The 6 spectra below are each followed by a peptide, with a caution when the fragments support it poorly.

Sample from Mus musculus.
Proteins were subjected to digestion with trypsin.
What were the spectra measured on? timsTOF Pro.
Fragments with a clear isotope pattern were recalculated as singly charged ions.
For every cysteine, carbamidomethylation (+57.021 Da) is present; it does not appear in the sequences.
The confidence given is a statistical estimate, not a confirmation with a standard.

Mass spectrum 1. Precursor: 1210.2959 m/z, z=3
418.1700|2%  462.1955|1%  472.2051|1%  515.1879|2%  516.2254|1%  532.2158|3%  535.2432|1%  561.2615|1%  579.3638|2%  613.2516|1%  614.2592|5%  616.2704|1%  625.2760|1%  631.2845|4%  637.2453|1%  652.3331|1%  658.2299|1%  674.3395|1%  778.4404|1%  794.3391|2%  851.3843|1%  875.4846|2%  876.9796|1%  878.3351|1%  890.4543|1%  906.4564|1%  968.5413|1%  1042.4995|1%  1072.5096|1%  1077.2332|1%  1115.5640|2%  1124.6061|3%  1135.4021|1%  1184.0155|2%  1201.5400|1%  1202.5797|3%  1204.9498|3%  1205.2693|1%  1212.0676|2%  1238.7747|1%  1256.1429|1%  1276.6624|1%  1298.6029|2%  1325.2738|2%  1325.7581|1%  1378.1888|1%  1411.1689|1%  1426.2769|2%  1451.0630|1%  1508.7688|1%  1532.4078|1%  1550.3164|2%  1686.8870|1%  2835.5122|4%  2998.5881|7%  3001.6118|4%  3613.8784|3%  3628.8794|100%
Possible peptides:
  CVASNVYGMAQSVVNLSVHGPPTVSVLPEGPVHVK	high
Chemical formula: C160H258N44O48S2; Bonds covered: 9 of 34; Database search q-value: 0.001; Protein match: Basement membrane-specific heparan sulfate proteoglycan core protein (Hspg2, Q05793); Observed mass: 3627.866 Da
Assigned peaks: {"418.1700": "b4", "515.1879": "b5-17", "532.2158": "b5", "579.3638": "y5", "614.2592": "b6-17", "631.2845": "b6", "778.4404": "y15(2+)", "794.3391": "b7", "851.3843": "b8", "875.4846": "y17(2+)", "968.5413": "y19(2+)", "2835.5122": "y28", "2998.5881": "y29"}

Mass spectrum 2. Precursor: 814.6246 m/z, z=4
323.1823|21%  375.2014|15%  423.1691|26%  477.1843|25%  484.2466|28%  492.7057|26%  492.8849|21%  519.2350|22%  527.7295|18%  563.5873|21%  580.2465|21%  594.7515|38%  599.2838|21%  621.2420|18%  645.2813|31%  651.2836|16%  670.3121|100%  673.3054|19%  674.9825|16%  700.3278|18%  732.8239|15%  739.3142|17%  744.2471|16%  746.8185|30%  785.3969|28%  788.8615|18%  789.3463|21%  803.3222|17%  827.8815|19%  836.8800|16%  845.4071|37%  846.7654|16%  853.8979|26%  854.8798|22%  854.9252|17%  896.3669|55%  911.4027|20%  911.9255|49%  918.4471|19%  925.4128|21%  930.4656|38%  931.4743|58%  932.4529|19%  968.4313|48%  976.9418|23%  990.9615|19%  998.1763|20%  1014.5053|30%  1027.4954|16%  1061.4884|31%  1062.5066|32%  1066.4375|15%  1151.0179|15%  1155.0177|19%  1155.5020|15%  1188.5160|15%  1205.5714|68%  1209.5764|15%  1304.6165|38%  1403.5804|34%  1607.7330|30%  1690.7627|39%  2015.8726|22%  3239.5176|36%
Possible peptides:
  DKEEEHQSGFFSALTNMVGSMFIADAHEK	high
Chemical formula: C141H211N37O48S2; Bonds covered: 10 of 28; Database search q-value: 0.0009; Protein match: Armadillo-like helical domain-containing protein 3 (Armh3, Q6PD19); Observed mass: 3254.469 Da
Assigned peaks: {"423.1691": "internal GSMF", "484.2466": "y4", "599.2838": "y5", "651.2836": "b17(3+)", "670.3121": "y6", "746.8185": "b13(2+)", "853.8979": "b15(2+)", "896.3669": "b7", "930.4656": "y8", "1061.4884": "y9", "1155.0177": "b21-17(2+)", "1188.5160": "y11-17", "1205.5714": "y11", "1304.6165": "y12", "1403.5804": "b12-18"}

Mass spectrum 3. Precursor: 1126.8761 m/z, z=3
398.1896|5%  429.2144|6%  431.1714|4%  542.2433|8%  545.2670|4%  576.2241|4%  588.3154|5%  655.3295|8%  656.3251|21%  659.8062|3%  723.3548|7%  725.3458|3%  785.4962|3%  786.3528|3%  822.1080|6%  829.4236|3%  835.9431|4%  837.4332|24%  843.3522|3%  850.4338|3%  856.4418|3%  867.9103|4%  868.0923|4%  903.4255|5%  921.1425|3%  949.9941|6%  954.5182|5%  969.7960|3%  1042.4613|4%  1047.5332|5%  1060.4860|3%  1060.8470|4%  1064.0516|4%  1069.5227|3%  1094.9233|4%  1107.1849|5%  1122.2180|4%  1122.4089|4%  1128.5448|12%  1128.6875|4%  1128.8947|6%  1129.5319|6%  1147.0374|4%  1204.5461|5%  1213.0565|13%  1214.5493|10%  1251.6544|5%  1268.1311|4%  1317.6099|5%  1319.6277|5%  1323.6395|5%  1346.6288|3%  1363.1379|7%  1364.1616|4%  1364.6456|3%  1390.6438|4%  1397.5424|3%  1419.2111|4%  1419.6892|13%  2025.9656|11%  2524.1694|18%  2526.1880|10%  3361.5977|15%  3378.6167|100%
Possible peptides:
  DPSELLSIVCQLYQGTEKPDICSSIADSPR	low
Observed mass: 3377.606 Da
Assigned peaks: {"542.2433": "b5", "545.2670": "y5", "655.3295": "b6", "723.3548": "y13(2+)", "837.4332": "b8-18", "954.5182": "b9", "1128.5448": "b20-18(2+)", "1204.5461": "y21-17(2+)", "1213.0565": "y21(2+)", "1317.6099": "y12", "2524.1694": "y22", "3378.6167": "precursor"}

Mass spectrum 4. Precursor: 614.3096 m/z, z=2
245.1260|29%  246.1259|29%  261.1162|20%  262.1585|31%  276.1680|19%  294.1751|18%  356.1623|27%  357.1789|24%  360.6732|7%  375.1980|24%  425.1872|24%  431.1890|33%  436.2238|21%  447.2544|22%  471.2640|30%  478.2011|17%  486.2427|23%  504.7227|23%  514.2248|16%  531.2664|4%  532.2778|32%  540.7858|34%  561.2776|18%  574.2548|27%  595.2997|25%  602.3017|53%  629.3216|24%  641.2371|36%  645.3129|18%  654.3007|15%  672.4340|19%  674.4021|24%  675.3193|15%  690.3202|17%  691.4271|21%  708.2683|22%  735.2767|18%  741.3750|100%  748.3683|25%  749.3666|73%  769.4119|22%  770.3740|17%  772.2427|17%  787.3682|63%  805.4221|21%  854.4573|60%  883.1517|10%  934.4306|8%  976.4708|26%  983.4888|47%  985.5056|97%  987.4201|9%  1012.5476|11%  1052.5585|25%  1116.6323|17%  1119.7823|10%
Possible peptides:
  FPELFNWFK	very high
Chemical formula: C64H82N12O13; Bonds covered: 6 of 8; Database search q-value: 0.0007; Protein match: Paired amphipathic helix protein Sin3a (Sin3a, Q60520); Observed mass: 1226.605 Da
Assigned peaks: {"245.1260": "b2", "356.1623": "b3-18", "540.7858": "y8(2+)", "741.3750": "y5", "748.3683": "b6", "854.4573": "y6", "934.4306": "b7", "983.4888": "y7"}

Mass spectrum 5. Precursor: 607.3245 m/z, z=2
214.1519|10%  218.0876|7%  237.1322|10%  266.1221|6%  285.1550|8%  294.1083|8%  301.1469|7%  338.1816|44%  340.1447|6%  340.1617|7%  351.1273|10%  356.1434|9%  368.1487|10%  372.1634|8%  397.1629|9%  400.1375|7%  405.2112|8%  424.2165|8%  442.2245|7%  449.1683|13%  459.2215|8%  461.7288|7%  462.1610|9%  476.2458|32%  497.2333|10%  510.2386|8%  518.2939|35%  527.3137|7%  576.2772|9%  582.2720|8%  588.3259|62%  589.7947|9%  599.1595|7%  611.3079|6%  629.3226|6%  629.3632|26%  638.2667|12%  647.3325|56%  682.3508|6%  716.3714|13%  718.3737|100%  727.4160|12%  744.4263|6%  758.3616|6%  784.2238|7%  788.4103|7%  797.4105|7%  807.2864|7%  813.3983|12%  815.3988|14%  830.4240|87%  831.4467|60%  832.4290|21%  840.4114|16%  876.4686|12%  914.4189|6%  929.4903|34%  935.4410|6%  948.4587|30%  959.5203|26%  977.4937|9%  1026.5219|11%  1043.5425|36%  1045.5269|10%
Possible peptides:
  GINVNQLHYR	very high
Chemical formula: C53H84N18O15; Bonds covered: 6 of 9; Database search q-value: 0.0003; Protein match: Inositol polyphosphate 5-phosphatase OCRL (Ocrl, Q6NVF0); Observed mass: 1212.634 Da
Assigned peaks: {"285.1550": "b3", "338.1816": "y2", "588.3259": "y4", "716.3714": "y5", "813.3983": "y6-17", "830.4240": "y6", "876.4686": "b8", "929.4903": "y7", "1026.5219": "y8-17", "1043.5425": "y8"}

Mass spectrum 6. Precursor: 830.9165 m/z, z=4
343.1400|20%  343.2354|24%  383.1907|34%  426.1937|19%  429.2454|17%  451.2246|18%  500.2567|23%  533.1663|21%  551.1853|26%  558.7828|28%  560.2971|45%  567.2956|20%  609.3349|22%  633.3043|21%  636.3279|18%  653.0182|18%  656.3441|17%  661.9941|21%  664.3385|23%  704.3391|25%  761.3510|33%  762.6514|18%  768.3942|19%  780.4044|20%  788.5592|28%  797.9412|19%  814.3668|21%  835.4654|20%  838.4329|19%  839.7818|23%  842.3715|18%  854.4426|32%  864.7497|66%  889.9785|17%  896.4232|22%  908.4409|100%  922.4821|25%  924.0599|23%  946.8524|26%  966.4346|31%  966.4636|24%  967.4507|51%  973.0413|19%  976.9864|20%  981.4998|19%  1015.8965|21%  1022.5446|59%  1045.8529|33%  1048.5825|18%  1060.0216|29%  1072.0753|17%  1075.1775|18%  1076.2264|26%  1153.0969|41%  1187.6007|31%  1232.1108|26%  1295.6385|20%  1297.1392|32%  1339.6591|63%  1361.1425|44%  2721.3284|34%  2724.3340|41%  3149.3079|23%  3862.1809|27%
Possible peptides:
  VSALTQMESACVSIHEALKSVIDYQTHFR	high
Chemical formula: C144H230N40O46S2; Bonds covered: 10 of 28; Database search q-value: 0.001; Protein match: Transmembrane emp24 domain-containing protein 7 (Tmed7, D3YZZ5); Observed mass: 3319.637 Da
Assigned peaks: {"560.2971": "y4", "653.0182": "y16(3+)", "768.3942": "y19(3+)", "922.4821": "y15(2+)", "966.4346": "y7", "1022.5446": "y17(2+)", "1072.0753": "y18(2+)", "1187.6007": "y20(2+)", "1295.6385": "y22(2+)", "2721.3284": "y23"}